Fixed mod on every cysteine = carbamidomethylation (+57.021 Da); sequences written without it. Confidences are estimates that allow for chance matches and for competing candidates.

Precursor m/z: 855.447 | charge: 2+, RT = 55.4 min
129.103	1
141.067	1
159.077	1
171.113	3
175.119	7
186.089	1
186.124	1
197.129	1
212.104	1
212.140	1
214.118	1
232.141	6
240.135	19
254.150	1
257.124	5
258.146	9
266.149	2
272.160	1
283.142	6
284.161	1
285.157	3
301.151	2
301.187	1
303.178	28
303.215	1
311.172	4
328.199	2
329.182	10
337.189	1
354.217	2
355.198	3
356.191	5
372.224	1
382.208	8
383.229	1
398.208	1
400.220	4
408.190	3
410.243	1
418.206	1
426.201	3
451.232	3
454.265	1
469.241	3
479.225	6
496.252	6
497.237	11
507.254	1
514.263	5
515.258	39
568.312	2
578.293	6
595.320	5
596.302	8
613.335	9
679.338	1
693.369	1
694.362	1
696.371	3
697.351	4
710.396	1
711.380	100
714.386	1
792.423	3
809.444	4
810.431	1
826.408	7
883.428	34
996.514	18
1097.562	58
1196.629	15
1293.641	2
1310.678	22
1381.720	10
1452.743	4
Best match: GTVAANVTLGDPVPDAGR - secure, 99%
PTMs: none; Chemical formula: C72H120N22O26; Explained intensity: 88%; Backbone bonds with an ion: 15 of 17; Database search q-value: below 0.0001; Order taken from the database: G1-T2, P12-V13
Labelled peaks:
* 141.067 = b2-18
* 159.077 = b2
* 171.113 = int(VA)
* 175.119 = y1
* 186.089 = int(AN)
* 186.124 = int(NV-28)
* 197.129 = int(PV)
* 214.118 = int(NV)
* 232.141 = y2
* 240.135 = b3-18
* 254.150 = int(TVA-18)
* 257.124 = int(AAN)
* 258.146 = b3
* 272.160 = int(TVA)
* 285.157 = int(ANV)
* 301.187 = a4
* 303.178 = y3
* 311.172 = b4-18
* 329.182 = b4
* 356.191 = int(VAAN)
* 372.224 = a5
* 382.208 = b5-18
* 400.220 = b5
* 418.206 = y4
* 496.252 = b6-18
* 497.237 = b6-17
* 514.263 = b6
* 515.258 = y5
* 595.320 = b7-18
* 596.302 = b7-17
* 613.335 = b7
* 693.369 = y7-18
* 696.371 = b8-18
* 697.351 = b8-17
* 711.380 = y7
* 714.386 = b8
* 810.431 = b9-17
* 826.408 = y8
* 883.428 = y9
* 996.514 = y10
* 1097.562 = y11
* 1196.629 = y12
* 1293.641 = y13-17
* 1310.678 = y13
* 1381.720 = y14
* 1452.743 = y15

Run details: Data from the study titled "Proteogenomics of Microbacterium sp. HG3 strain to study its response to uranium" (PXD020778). Source species: Microbacterium sp. Digestion was done with trypsin. Acquisition was done on Q Exactive HF.